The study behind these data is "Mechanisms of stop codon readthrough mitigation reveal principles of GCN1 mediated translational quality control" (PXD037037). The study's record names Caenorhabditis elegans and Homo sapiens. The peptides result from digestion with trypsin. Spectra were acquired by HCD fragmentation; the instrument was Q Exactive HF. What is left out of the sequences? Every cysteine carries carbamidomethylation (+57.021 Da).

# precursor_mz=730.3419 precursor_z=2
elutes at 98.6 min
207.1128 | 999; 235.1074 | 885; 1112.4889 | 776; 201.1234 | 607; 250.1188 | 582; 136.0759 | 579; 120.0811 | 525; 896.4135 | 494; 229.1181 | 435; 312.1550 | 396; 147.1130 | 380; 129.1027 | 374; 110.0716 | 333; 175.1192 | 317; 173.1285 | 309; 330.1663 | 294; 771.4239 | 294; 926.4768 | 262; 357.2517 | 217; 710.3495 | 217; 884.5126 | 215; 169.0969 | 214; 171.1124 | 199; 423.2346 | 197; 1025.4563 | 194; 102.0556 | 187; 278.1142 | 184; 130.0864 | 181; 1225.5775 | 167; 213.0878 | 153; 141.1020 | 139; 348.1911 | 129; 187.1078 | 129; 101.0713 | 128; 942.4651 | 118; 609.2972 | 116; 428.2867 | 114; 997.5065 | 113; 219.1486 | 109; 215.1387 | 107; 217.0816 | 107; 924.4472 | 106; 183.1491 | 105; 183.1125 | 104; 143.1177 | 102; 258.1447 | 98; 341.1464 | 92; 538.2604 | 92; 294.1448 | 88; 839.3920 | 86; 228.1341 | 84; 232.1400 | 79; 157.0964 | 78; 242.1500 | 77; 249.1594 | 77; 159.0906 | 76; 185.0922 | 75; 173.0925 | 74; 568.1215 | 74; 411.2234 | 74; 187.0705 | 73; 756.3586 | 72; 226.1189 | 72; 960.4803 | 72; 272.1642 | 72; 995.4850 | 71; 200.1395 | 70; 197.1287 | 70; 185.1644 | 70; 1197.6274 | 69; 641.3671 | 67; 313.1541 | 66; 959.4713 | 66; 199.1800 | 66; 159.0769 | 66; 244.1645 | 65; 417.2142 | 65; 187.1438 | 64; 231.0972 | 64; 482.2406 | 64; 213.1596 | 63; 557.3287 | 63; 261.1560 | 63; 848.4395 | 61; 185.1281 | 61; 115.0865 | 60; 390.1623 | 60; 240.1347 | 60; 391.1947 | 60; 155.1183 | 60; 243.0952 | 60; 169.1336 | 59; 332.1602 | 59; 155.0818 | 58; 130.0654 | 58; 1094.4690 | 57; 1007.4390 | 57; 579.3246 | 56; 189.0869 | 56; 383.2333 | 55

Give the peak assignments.
423.2346 → y3+
538.2604 → y4+
609.2972 → y5+
710.3495 → y6+
839.3920 → y7+
896.4135 → y8+
1025.4563 → y9+
1112.4889 → y10+
1225.5775 → y11+
235.1074 → b2+
348.1911 → b3+
1007.4390 → y9-H2O+
1094.4690 → y10-H2O+
417.2142 → b4-H2O+
207.1128 → a2+
312.1550 → internal-ISE-H2O
330.1663 → internal-ISE
102.0556 → E immonium
120.0811 → F immonium

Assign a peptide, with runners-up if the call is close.
SFISEGETADRTF
P(correct): 99%
Next best: none